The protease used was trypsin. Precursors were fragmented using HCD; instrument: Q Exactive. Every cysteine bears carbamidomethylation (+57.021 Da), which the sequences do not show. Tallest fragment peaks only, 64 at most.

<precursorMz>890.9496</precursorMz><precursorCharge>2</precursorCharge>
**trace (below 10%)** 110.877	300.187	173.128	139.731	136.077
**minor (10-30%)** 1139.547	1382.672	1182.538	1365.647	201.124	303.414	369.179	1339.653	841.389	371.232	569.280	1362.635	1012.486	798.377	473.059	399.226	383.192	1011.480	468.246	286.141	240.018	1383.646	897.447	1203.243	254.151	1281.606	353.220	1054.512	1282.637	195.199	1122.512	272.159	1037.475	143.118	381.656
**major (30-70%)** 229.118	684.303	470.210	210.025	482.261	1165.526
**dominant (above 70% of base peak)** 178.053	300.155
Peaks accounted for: {"470.210": "y3+", "569.280": "y4+", "684.303": "y5+", "841.389": "y6+", "1054.512": "y8+", "1182.538": "y9+", "1281.606": "y10+", "1382.672": "y11+", "229.118": "b2+", "300.155": "b3+", "399.226": "b4+", "1037.475": "y8-NH3+", "1165.526": "y9-NH3+", "1365.647": "y11-NH3+", "482.261": "b5-H2O+", "201.124": "a2+", "272.159": "a3+", "371.232": "a4+", "286.141": "int(DAV)", "136.077": "imm(Y)"}
Ranked matches:
1) IDAVTVQNVR(cit)DVCYK [0.90]
Elemental formula: C76H125N21O26S
Monoisotopic mass: 1779.8825 Da
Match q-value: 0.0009